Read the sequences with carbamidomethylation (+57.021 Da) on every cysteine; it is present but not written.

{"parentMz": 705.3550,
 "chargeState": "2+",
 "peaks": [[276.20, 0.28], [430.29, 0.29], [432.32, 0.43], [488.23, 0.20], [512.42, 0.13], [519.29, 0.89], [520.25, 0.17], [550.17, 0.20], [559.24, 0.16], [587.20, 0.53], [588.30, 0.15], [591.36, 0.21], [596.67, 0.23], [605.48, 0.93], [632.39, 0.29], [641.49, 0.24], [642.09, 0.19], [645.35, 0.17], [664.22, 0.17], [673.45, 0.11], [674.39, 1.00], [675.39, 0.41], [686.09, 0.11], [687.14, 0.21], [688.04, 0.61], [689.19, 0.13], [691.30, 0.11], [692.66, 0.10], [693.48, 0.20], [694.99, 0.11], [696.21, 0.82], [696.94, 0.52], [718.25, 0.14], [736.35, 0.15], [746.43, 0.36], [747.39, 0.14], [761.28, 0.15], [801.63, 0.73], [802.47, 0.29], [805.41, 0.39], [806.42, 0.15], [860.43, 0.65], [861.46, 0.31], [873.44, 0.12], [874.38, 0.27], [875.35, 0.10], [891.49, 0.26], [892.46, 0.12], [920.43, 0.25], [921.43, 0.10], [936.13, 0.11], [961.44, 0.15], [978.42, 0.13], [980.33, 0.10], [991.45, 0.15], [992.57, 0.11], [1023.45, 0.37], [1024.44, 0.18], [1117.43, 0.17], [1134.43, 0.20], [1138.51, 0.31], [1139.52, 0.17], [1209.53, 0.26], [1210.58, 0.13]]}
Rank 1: SLADYNNLSGVTR, very strong
Mods: none
Elemental formula: C59H96N18O22
Calculated mass: 1408.6947 Da
Precursor error: +0.6 ppm
Matched intensity: 51%
Bond coverage: 9 of 12
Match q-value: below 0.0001
Precursor neutral mass: 1408.695 Da
Stretches of unproven order: S1-L2, G10-V11, T12-R13
Peak assignments:
- 276.20: y2
- 432.32: y4
- 519.29: y5
- 632.39: y6
- 746.43: y7
- 860.43: y8
- 1023.45: y9
- 512.42: y9++
- 1138.51: y10
- 1209.53: y11
- 605.48: y11++
- 550.17: b5
- 664.22: b6
- 891.49: b8
- 978.42: b9
- 1134.43: b11
- 761.28: b7-NH3
- 873.44: b8-H2O
- 874.38: b8-NH3
- 961.44: b9-NH3
- 1117.43: b11-NH3
- 696.21: parent-H2O++
- 520.25: y5 M+1
- 747.39: y7 M+1
- 861.46: y8 M+1
- 875.35: b8-NH3 M+1
- 892.46: b8 M+1
- 1024.44: y9 M+1
- 1139.52: y10 M+1
- 1210.58: y11 M+1

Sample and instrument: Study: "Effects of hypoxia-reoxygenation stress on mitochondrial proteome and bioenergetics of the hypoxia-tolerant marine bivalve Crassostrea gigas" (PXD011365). Sample: Magallana gigas. Peptides were produced with trypsin as the protease. Fragment m/z values are accurate only to about 0.5.